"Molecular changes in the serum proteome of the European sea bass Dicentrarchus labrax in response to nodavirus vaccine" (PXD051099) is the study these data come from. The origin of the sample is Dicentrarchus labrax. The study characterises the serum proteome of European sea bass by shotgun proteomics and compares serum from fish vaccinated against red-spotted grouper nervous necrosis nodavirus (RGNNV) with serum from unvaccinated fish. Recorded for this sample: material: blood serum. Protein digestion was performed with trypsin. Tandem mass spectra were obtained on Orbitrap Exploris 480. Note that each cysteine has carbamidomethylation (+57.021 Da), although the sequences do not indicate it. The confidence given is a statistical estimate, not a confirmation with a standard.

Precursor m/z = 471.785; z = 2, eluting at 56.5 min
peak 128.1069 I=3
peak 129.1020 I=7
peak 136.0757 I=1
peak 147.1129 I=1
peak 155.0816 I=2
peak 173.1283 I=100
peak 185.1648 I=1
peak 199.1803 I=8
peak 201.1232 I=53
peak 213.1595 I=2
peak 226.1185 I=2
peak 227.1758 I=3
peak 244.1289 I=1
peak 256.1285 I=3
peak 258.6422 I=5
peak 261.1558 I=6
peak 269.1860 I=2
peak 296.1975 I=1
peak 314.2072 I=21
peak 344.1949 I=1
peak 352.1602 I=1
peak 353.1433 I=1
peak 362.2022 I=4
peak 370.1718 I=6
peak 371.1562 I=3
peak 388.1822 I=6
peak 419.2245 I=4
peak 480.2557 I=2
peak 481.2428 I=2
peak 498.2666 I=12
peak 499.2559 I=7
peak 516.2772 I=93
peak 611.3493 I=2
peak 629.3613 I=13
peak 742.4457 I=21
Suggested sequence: TVLIPGTNK
Confidence in the match: 0.99
Formula: C42H75N11O13; Calculated monoisotopic mass: 941.5546 Da; Intensity explained: 94%; Species: Dicentrarchus labrax; Precursor neutral mass: 941.555 Da; Cleavage: one end was not made by the enzyme; Order taken from the database: T1-V2
Labelled peaks: 129.1020 [y1-H2O], 147.1129 [y1], 155.0816 [int PG], 173.1283 [a2], 185.1648 [int VL-CO], 199.1803 [int LI-CO], 201.1232 [b2], 213.1595 [int VL], 227.1758 [int LI], 244.1289 [y2-NH3], 256.1285 [int PGT], 258.6422 [y5^2], 261.1558 [y2], 296.1975 [b3-H2O], 314.2072 [b3], 344.1949 [y3-H2O], 362.2022 [y3], 370.1718 [int PGTN], 419.2245 [y4], 498.2666 [y5-H2O], 499.2559 [y5-NH3], 516.2772 [y5], 611.3493 [y6-H2O], 629.3613 [y6], 742.4457 [y7]